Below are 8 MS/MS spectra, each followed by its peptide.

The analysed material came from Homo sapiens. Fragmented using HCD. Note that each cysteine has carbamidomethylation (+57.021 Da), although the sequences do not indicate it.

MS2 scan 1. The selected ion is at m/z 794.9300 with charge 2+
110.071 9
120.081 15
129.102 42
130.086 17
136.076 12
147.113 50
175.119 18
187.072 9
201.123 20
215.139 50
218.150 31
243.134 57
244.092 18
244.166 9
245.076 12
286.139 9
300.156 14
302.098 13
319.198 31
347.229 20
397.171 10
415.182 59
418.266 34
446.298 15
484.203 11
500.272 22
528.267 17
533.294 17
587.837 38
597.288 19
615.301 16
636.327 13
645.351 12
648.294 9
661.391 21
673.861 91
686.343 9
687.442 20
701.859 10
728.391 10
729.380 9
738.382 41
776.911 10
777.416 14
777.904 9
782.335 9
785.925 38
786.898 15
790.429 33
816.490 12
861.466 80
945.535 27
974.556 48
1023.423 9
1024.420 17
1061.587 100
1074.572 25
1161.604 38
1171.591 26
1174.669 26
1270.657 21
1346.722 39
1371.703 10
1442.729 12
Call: LEGDLSLAEKDVTAK - 99%
Peak assignments:
110.071 9 ?
120.081 15 ?
129.102 42 y1-H2O+
130.086 17 y1-NH3+
136.076 12 ?
147.113 50 y1+
175.119 18 ?
187.072 9 int EG
201.123 20 y2-NH3+
215.139 50 a2+
218.150 31 y2+
243.134 57 b2+
244.092 18 ?
244.166 9 ?
245.076 12 ?
286.139 9 int GDL
300.156 14 b3+
302.098 13 int EGD
319.198 31 y3+
347.229 20 ?
397.171 10 b4-H2O+
415.182 59 b4+
418.266 34 y4+
446.298 15 ?
484.203 11 ?
500.272 22 a5+
528.267 17 b5+
533.294 17 y5+
587.837 38 y11++
597.288 19 b6-H2O+
615.301 16 b6+
636.327 13 ?
645.351 12 y12++
648.294 9 ?
661.391 21 y6+
673.861 91 y13++
686.343 9 ?
687.442 20 ?
701.859 10 ?
728.391 10 b7+
729.380 9 y14-H2O++
738.382 41 y14++
776.911 10 ?
777.416 14 ?
777.904 9 ?
782.335 9 ?
785.925 38 prec-H2O++
786.898 15 ?
790.429 33 y7+
816.490 12 ?
861.466 80 y8+
945.535 27 ?
974.556 48 y9+
1023.423 9 ?
1024.420 17 ?
1061.587 100 y10+
1074.572 25 ?
1161.604 38 ?
1171.591 26 b11+
1174.669 26 y11+
1270.657 21 b12+
1346.722 39 y13+
1371.703 10 b13+
1442.729 12 b14+

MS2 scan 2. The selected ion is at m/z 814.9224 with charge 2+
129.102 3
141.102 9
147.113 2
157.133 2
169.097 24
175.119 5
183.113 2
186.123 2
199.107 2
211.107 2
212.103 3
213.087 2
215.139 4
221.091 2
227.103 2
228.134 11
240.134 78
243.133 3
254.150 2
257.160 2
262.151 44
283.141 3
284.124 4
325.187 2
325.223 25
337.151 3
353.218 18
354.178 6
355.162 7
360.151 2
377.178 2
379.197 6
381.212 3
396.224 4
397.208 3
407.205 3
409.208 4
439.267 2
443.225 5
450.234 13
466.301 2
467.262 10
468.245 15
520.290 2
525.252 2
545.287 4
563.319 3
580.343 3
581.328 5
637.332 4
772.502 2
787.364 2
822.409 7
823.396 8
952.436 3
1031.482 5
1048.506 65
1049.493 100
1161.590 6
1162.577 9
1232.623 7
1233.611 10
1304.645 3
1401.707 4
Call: LNPAAIPEGQ[Deamidated]FIDSR - 99%
Peak assignments:
129.102 3 ?
141.102 9 int PA-CO
147.113 2 ?
157.133 2 ?
169.097 24 int PA
175.119 5 y1+
183.113 2 ?
186.123 2 ?
199.107 2 int PE-CO
211.107 2 b2-NH3+
212.103 3 int NP
213.087 2 ?
215.139 4 ?
221.091 2 ?
227.103 2 int PE
228.134 11 b2+
240.134 78 int PAA
243.133 3 ?
254.150 2 ?
257.160 2 ?
262.151 44 y2+
283.141 3 int NPA
284.124 4 int PEG
325.187 2 b3+
325.223 25 ?
337.151 3 ?
353.218 18 int PAAI
354.178 6 int NPAA
355.162 7 ?
360.151 2 y3-NH3+
377.178 2 y3+
379.197 6 b4-NH3+
381.212 3 ?
396.224 4 b4+
397.208 3 int IPEG
407.205 3 ?
409.208 4 ?
439.267 2 a5+
443.225 5 ?
450.234 13 b5-NH3+
466.301 2 ?
467.262 10 b5+
468.245 15 ?
520.290 2 ?
525.252 2 y9++
545.287 4 ?
563.319 3 b6-NH3+
580.343 3 b6+
581.328 5 ?
637.332 4 y5+
772.502 2 ?
787.364 2 ?
822.409 7 ?
823.396 8 y7+
952.436 3 y8+
1031.482 5 y9-H2O+
1048.506 65 ?
1049.493 100 y9+
1161.590 6 ?
1162.577 9 y10+
1232.623 7 ?
1233.611 10 y11+
1304.645 3 y12+
1401.707 4 y13+

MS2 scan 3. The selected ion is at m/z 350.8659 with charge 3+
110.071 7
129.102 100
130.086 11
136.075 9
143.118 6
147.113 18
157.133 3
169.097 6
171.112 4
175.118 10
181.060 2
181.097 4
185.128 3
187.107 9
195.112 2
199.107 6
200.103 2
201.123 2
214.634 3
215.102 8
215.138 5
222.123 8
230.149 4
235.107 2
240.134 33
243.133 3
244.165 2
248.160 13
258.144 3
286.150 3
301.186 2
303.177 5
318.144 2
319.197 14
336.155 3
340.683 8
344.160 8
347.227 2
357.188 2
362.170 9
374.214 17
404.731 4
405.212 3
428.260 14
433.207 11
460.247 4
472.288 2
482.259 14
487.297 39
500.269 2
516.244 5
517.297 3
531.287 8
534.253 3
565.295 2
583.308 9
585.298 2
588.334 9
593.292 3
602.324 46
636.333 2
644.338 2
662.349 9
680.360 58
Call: IEKPTYATK - 99%
Peak assignments:
110.071 7 ?
129.102 100 y1-H2O+
130.086 11 y1-NH3+
136.075 9 immonium Y
143.118 6 ?
147.113 18 y1+
157.133 3 ?
169.097 6 ?
171.112 4 ?
175.118 10 ?
181.060 2 ?
181.097 4 ?
185.128 3 ?
187.107 9 ?
195.112 2 ?
199.107 6 ?
200.103 2 ?
201.123 2 ?
214.634 3 ?
215.102 8 ?
215.138 5 a2+
222.123 8 ?
230.149 4 y2-H2O+
235.107 2 ?
240.134 33 ?
243.133 3 b2+
244.165 2 ?
248.160 13 y2+
258.144 3 ?
286.150 3 ?
301.186 2 y3-H2O+
303.177 5 ?
318.144 2 int TYA-H2O
319.197 14 y3+
336.155 3 int TYA
340.683 8 y6++
344.160 8 int PTY-H2O
347.227 2 ?
357.188 2 ?
362.170 9 int PTY
374.214 17 ?
404.731 4 y7++
405.212 3 ?
428.260 14 ?
433.207 11 int PTYA
460.247 4 y8-H2O++
472.288 2 ?
482.259 14 y4+
487.297 39 ?
500.269 2 ?
516.244 5 ?
517.297 3 ?
531.287 8 ?
534.253 3 int PTYAT
565.295 2 y5-H2O+
583.308 9 y5+
585.298 2 ?
588.334 9 ?
593.292 3 ?
602.324 46 ?
636.333 2 ?
644.338 2 ?
662.349 9 y6-H2O+
680.360 58 y6+

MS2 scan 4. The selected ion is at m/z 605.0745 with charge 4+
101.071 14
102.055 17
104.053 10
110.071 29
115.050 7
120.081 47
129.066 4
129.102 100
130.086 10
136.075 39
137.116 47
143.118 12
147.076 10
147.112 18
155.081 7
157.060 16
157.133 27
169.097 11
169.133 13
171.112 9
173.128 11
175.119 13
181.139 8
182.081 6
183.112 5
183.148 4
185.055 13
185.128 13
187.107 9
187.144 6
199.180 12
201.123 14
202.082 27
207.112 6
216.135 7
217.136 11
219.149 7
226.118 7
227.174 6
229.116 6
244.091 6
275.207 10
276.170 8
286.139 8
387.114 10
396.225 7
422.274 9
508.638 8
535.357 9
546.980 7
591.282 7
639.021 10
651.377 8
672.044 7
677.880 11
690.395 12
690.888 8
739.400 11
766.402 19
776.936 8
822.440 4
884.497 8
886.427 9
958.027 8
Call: SNSDVFSKYQLDKDGVVLFKK - 90%
Peak assignments:
101.071 14 immonium Q
102.055 17 ?
104.053 10 ?
110.071 29 ?
115.050 7 ?
120.081 47 immonium F
129.066 4 ?
129.102 100 y1-H2O+
130.086 10 y1-NH3+
136.075 39 immonium Y
137.116 47 ?
143.118 12 ?
147.076 10 ?
147.112 18 y1+
155.081 7 ?
157.060 16 ?
157.133 27 ?
169.097 11 ?
169.133 13 ?
171.112 9 ?
173.128 11 ?
175.119 13 ?
181.139 8 ?
182.081 6 ?
183.112 5 ?
183.148 4 ?
185.055 13 b2-NH3+
185.128 13 ?
187.107 9 ?
187.144 6 ?
199.180 12 ?
201.123 14 ?
202.082 27 b2+
207.112 6 ?
216.135 7 ?
217.136 11 ?
219.149 7 ?
226.118 7 ?
227.174 6 ?
229.116 6 ?
244.091 6 ?
275.207 10 y2+
276.170 8 ?
286.139 8 ?
387.114 10 b4-NH3+
396.225 7 ?
422.274 9 y3+
508.638 8 ?
535.357 9 y4+
546.980 7 ?
591.282 7 ?
639.021 10 y16+++
651.377 8 ?
672.044 7 y17+++
677.880 11 ?
690.395 12 ?
690.888 8 ?
739.400 11 y19+++
766.402 19 ?
776.936 8 y13++
822.440 4 ?
884.497 8 y15++
886.427 9 ?
958.027 8 y16++

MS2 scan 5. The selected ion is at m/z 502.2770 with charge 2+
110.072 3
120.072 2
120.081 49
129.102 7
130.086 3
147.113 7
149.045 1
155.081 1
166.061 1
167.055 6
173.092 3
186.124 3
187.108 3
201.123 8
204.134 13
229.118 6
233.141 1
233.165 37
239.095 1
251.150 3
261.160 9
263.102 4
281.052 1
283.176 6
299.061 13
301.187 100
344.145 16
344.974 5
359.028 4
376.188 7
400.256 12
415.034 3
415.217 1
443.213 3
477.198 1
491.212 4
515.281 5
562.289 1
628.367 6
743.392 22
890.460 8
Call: LFDIDVPGK - 99%
Peak assignments:
110.072 3 ?
120.072 2 ?
120.081 49 immonium F
129.102 7 y1-H2O+
130.086 3 y1-NH3+
147.113 7 y1+
149.045 1 ?
155.081 1 int PG
166.061 1 ?
167.055 6 ?
173.092 3 ?
186.124 3 y2-H2O+
187.108 3 y2-NH3+
201.123 8 int DI-CO
204.134 13 y2+
229.118 6 int DI
233.141 1 ?
233.165 37 a2+
239.095 1 ?
251.150 3 ?
261.160 9 b2+
263.102 4 int FD
281.052 1 ?
283.176 6 y3-H2O+
299.061 13 ?
301.187 100 y3+
344.145 16 int DID
344.974 5 ?
359.028 4 ?
376.188 7 b3+
400.256 12 y4+
415.034 3 ?
415.217 1 ?
443.213 3 int DIDV
477.198 1 ?
491.212 4 int FDID
515.281 5 y5+
562.289 1 ?
628.367 6 y6+
743.392 22 y7+
890.460 8 y8+

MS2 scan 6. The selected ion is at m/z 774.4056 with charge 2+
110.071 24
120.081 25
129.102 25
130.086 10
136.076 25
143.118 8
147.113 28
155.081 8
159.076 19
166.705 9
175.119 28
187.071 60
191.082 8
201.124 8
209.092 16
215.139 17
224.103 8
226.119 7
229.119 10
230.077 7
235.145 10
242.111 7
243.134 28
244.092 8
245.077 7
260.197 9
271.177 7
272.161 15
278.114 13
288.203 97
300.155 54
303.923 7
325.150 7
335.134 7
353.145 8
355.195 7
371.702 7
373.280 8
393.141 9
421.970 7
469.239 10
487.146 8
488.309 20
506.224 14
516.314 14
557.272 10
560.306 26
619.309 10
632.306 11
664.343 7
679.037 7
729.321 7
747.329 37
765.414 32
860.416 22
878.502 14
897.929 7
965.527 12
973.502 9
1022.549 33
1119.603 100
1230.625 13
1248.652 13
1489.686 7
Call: DAIQ[Deamidated]PGSINYDLLK - 99%
Peak assignments:
110.071 24 ?
120.081 25 ?
129.102 25 y1-H2O+
130.086 10 y1-NH3+
136.076 25 immonium Y
143.118 8 ?
147.113 28 y1+
155.081 8 int PG
159.076 19 a2+
166.705 9 ?
175.119 28 ?
187.071 60 b2+
191.082 8 ?
201.124 8 int SI
209.092 16 ?
215.139 17 int IQ[Deamidated]-CO
224.103 8 int PGS-H2O
226.119 7 ?
229.119 10 int DL
230.077 7 ?
235.145 10 ?
242.111 7 int PGS
243.134 28 int IQ[Deamidated]
244.092 8 ?
245.077 7 ?
260.197 9 y2+
271.177 7 ?
272.161 15 a3+
278.114 13 int NY
288.203 97 ?
300.155 54 b3+
303.923 7 ?
325.150 7 ?
335.134 7 ?
353.145 8 ?
355.195 7 int PGSI
371.702 7 ?
373.280 8 y3+
393.141 9 int NYD
421.970 7 ?
469.239 10 int PGSIN
487.146 8 ?
488.309 20 y4+
506.224 14 int INYD
516.314 14 ?
557.272 10 ?
560.306 26 y10++
619.309 10 ?
632.306 11 int PGSINY
664.343 7 ?
679.037 7 ?
729.321 7 ?
747.329 37 ?
765.414 32 y6+
860.416 22 ?
878.502 14 y7+
897.929 7 ?
965.527 12 y8+
973.502 9 ?
1022.549 33 y9+
1119.603 100 y10+
1230.625 13 y11-H2O+
1248.652 13 y11+
1489.686 7 ?

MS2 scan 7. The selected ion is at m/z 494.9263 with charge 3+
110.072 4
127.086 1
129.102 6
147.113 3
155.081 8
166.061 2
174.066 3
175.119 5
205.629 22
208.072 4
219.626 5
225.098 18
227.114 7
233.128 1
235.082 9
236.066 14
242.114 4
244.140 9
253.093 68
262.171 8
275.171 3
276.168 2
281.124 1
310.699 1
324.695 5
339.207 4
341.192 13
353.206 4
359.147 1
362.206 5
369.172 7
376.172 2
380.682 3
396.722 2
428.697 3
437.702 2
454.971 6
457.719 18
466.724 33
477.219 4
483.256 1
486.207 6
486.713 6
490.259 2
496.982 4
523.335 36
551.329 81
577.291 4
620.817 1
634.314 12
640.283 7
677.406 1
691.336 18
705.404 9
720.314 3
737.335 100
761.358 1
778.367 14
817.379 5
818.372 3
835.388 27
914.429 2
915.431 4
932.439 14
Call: SRPPLPGSGGSQSGAK - 99%
Peak assignments:
110.072 4 ?
127.086 1 int PG-CO
129.102 6 y1-H2O+
147.113 3 y1+
155.081 8 int PG
166.061 2 ?
174.066 3 ?
175.119 5 ?
205.629 22 ?
208.072 4 ?
219.626 5 b4++
225.098 18 ?
227.114 7 b2-NH3+
233.128 1 ?
235.082 9 ?
236.066 14 ?
242.114 4 int PGS
244.140 9 b2+
253.093 68 ?
262.171 8 ?
275.171 3 y3+
276.168 2 b5++
281.124 1 ?
310.699 1 ?
324.695 5 b6++
339.207 4 ?
341.192 13 b3+
353.206 4 b7++
359.147 1 ?
362.206 5 y4+
369.172 7 ?
376.172 2 ?
380.682 3 y9-H2O++
396.722 2 b8++
428.697 3 ?
437.702 2 ?
454.971 6 ?
457.719 18 y11-H2O++
466.724 33 y11++
477.219 4 ?
483.256 1 ?
486.207 6 ?
486.713 6 ?
490.259 2 y5+
496.982 4 ?
523.335 36 a5+
551.329 81 b5+
577.291 4 y6+
620.817 1 ?
634.314 12 y7+
640.283 7 ?
677.406 1 a7+
691.336 18 y8+
705.404 9 b7+
720.314 3 ?
737.335 100 ?
761.358 1 ?
778.367 14 y9+
817.379 5 y10-H2O+
818.372 3 ?
835.388 27 y10+
914.429 2 y11-H2O+
915.431 4 ?
932.439 14 y11+

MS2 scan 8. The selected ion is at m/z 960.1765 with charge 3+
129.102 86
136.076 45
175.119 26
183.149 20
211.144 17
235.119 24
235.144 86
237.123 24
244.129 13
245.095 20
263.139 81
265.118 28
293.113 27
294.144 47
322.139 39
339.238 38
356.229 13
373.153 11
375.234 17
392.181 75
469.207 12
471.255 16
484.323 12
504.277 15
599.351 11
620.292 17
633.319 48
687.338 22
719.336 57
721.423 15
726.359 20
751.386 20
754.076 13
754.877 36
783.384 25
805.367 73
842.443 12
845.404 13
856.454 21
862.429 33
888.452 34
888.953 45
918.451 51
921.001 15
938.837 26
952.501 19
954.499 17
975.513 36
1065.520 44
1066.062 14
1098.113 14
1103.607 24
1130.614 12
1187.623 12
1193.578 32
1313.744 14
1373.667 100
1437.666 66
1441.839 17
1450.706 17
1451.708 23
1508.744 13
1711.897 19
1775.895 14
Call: VYELDKNLKPIKPM[Oxidation]QFLGDEETVR - 99%
Peak assignments:
129.102 86 ?
136.076 45 immonium Y
175.119 26 y1+
183.149 20 int PI-CO
211.144 17 int PI
235.119 24 ?
235.144 86 a2+
237.123 24 ?
244.129 13 y4-NH3++
245.095 20 int PM[Oxidation]
263.139 81 b2+
265.118 28 int YE-CO
293.113 27 int YE
294.144 47 ?
322.139 39 ?
339.238 38 int LKP
356.229 13 int KNL
373.153 11 int PM[Oxidation]Q
375.234 17 y3+
392.181 75 b3+
469.207 12 ?
471.255 16 int LDKN
484.323 12 int KNLK
504.277 15 y4+
599.351 11 ?
620.292 17 b5+
633.319 48 y5+
687.338 22 y12-CH4SO++
719.336 57 y12++
721.423 15 b12++
726.359 20 ?
751.386 20 y13-CH4SO++
754.076 13 ?
754.877 36 ?
783.384 25 y13++
805.367 73 y7+
842.443 12 ?
845.404 13 b7-NH3+
856.454 21 y15-CH4SO++
862.429 33 b7+
888.452 34 y15++
888.953 45 y15++ iso1
918.451 51 y8+
921.001 15 ?
938.837 26 prec-CH4SO+++
952.501 19 y16++
954.499 17 prec-NH3+++
975.513 36 b8+
1065.520 44 y9+
1066.062 14 y18++
1098.113 14 ?
1103.607 24 b9+
1130.614 12 ?
1187.623 12 y20++
1193.578 32 y10+
1313.744 14 b11+
1373.667 100 y12-CH4SO+
1437.666 66 y12+
1441.839 17 b12+
1450.706 17 ?
1451.708 23 ?
1508.744 13 ?
1711.897 19 y15-CH4SO+
1775.895 14 y15+